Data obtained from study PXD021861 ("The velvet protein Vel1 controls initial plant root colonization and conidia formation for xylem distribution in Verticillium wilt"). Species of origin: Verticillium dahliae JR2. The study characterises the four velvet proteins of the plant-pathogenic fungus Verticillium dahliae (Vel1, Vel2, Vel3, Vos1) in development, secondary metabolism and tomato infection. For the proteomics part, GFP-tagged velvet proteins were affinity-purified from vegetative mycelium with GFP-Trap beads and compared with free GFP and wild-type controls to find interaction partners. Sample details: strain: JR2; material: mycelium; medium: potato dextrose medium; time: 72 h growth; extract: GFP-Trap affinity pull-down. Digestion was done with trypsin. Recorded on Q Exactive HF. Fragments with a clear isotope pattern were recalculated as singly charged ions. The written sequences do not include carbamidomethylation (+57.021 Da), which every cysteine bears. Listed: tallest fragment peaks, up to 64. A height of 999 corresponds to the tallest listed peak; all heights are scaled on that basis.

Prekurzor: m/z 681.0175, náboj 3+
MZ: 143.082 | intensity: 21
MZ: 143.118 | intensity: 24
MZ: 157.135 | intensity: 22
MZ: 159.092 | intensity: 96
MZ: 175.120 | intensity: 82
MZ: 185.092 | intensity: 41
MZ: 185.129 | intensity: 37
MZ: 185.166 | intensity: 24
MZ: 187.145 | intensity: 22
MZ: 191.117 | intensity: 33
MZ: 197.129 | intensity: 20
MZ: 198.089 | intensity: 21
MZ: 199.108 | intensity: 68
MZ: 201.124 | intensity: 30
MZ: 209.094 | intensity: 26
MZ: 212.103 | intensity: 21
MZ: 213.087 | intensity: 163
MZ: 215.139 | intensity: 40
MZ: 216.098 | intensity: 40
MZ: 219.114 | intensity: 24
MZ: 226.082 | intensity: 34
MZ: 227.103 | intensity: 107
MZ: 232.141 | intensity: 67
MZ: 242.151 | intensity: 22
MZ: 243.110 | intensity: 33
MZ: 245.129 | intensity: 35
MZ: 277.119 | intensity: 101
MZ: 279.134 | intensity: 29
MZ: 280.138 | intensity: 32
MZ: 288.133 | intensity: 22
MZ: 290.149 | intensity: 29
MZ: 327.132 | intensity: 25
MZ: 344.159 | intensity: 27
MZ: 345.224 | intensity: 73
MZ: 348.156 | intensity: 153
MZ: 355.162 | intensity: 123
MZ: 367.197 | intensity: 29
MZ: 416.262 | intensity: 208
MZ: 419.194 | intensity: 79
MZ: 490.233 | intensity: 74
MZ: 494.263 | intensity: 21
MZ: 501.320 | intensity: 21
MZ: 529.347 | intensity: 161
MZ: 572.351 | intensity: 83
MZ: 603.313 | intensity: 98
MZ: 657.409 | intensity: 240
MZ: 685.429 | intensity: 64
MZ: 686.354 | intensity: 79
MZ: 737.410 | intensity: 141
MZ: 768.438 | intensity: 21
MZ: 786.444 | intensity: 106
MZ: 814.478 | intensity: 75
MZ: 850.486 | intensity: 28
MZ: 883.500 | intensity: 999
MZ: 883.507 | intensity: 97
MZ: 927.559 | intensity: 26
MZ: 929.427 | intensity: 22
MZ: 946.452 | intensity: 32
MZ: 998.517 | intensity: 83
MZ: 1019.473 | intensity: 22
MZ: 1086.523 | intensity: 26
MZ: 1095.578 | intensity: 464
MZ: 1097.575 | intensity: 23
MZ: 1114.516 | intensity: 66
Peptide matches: {"AAFEALTNQPDPEQIAIGR": 0.99}
Modified residues: none; Calculated monoisotopic mass: 2040.0276 Da; Backbone bonds with an ion: 15 of 18; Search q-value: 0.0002; Protein: S5 DRBM domain-containing protein (BJF96_g287, A0A2J8CHZ8); Position in protein: 459-477; Residues whose order the peaks leave open: T7-Q9
Identified fragments:
MZ: 143.082 | intensity: 21 | label: b2
MZ: 143.118 | intensity: 24 | label: unassigned
MZ: 157.135 | intensity: 22 | label: int(AL-CO)
MZ: 159.092 | intensity: 96 | label: unassigned
MZ: 175.120 | intensity: 82 | label: y1
MZ: 185.092 | intensity: 41 | label: int(PD-CO)
MZ: 185.129 | intensity: 37 | label: int(AL)
MZ: 185.166 | intensity: 24 | label: unassigned
MZ: 187.145 | intensity: 22 | label: int(LT-CO)
MZ: 191.117 | intensity: 33 | label: int(AF-CO)
MZ: 197.129 | intensity: 20 | label: int(LT-H2O)
MZ: 198.089 | intensity: 21 | label: int(TN-H2O)
MZ: 199.108 | intensity: 68 | label: int(PE-CO)
MZ: 201.124 | intensity: 30 | label: unassigned
MZ: 209.094 | intensity: 26 | label: int(PE-H2O)
MZ: 212.103 | intensity: 21 | label: unassigned
MZ: 213.087 | intensity: 163 | label: int(PD)
MZ: 215.139 | intensity: 40 | label: int(LT)
MZ: 216.098 | intensity: 40 | label: int(TN)
MZ: 219.114 | intensity: 24 | label: int(AF)
MZ: 226.082 | intensity: 34 | label: unassigned
MZ: 227.103 | intensity: 107 | label: int(PE)
MZ: 232.141 | intensity: 67 | label: y2
MZ: 242.151 | intensity: 22 | label: int(QI)
MZ: 243.110 | intensity: 33 | label: int(NQ)
MZ: 245.129 | intensity: 35 | label: unassigned
MZ: 277.119 | intensity: 101 | label: int(FE)
MZ: 279.134 | intensity: 29 | label: unassigned
MZ: 280.138 | intensity: 32 | label: unassigned
MZ: 288.133 | intensity: 22 | label: unassigned
MZ: 290.149 | intensity: 29 | label: b3
MZ: 327.132 | intensity: 25 | label: unassigned
MZ: 344.159 | intensity: 27 | label: int(TNQ)
MZ: 345.224 | intensity: 73 | label: y3
MZ: 348.156 | intensity: 153 | label: int(AFE)
MZ: 355.162 | intensity: 123 | label: int(PEQ)
MZ: 367.197 | intensity: 29 | label: unassigned
MZ: 416.262 | intensity: 208 | label: y4
MZ: 419.194 | intensity: 79 | label: b4
MZ: 490.233 | intensity: 74 | label: b5
MZ: 494.263 | intensity: 21 | label: unassigned
MZ: 501.320 | intensity: 21 | label: unassigned
MZ: 529.347 | intensity: 161 | label: y5
MZ: 572.351 | intensity: 83 | label: unassigned
MZ: 603.313 | intensity: 98 | label: b6
MZ: 657.409 | intensity: 240 | label: y6
MZ: 685.429 | intensity: 64 | label: unassigned
MZ: 686.354 | intensity: 79 | label: b7-H2O
MZ: 737.410 | intensity: 141 | label: unassigned
MZ: 768.438 | intensity: 21 | label: y7-H2O
MZ: 786.444 | intensity: 106 | label: y7
MZ: 814.478 | intensity: 75 | label: unassigned
MZ: 850.486 | intensity: 28 | label: unassigned
MZ: 883.500 | intensity: 999 | label: y8
MZ: 883.507 | intensity: 97 | label: unassigned
MZ: 927.559 | intensity: 26 | label: unassigned
MZ: 929.427 | intensity: 22 | label: b9-NH3
MZ: 946.452 | intensity: 32 | label: b9
MZ: 998.517 | intensity: 83 | label: y9
MZ: 1019.473 | intensity: 22 | label: unassigned
MZ: 1086.523 | intensity: 26 | label: unassigned
MZ: 1095.578 | intensity: 464 | label: y10
MZ: 1097.575 | intensity: 23 | label: unassigned
MZ: 1114.516 | intensity: 66 | label: unassigned